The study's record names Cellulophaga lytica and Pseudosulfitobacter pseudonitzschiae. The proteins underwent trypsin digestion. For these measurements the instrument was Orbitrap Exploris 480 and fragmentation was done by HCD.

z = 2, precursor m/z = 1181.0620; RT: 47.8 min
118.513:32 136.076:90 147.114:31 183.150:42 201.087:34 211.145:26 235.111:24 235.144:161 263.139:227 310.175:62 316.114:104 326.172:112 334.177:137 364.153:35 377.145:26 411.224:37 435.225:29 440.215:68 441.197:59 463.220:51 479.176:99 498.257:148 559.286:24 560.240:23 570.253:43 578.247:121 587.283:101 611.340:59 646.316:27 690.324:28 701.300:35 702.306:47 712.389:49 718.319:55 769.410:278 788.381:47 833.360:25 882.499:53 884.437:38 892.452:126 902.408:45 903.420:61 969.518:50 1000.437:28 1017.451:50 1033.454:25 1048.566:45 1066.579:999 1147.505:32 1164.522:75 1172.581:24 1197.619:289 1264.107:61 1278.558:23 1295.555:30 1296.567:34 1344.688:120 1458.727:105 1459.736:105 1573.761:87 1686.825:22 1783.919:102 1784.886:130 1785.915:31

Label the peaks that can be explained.
147.114 = y1 +K; 310.175 = y2 +Y; 411.224 = y3 +T; 498.257 = y4 +S; 611.340 = y5 +L; 712.389 = y6 +T; 769.410 = y7 +G; 882.499 = y8 +I; 969.518 = y9 +S; 1066.579 = y10 +P; 1197.619 = y11 +M; 1344.688 = y12 +F; 1458.727 = y13 +N; 1573.761 = y14 +D; 892.452 = y16 2+ +PL; 263.139 = b2 +VY; 334.177 = b3 +A; 463.220 = b4 +E; 578.247 = b5 +D; 788.381 = b7 +PL; 903.420 = b8 +D; 1017.451 = b9 +N; 1164.522 = b10 +F; 1295.555 = b11 +M; 1048.566 = y10-H2O; 560.240 = b5-H2O; 1000.437 = b9-NH3; 1147.505 = b10-NH3; 235.144 = a2; 435.225 = a4; 183.150 = internal PL-CO; 201.087 = internal AE; 211.145 = internal PL; 316.114 = internal AED; 326.172 = internal DPL; 364.153 = internal YAE; 377.145 = internal DNF; 440.215 = internal PLDN; 441.197 = internal DPLD; 479.176 = internal YAED; 587.283 = internal PLDNF; 718.319 = internal PLDNFM; 136.076 = Y immonium; 1296.567 = b11 isotope; 1459.736 = y13 isotope

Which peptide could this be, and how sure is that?
VYAEDPLDNFMPSIGTLSTYK (90%)

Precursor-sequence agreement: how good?
A theoretical m/z of 1181.0696 puts the error at -6.4 ppm.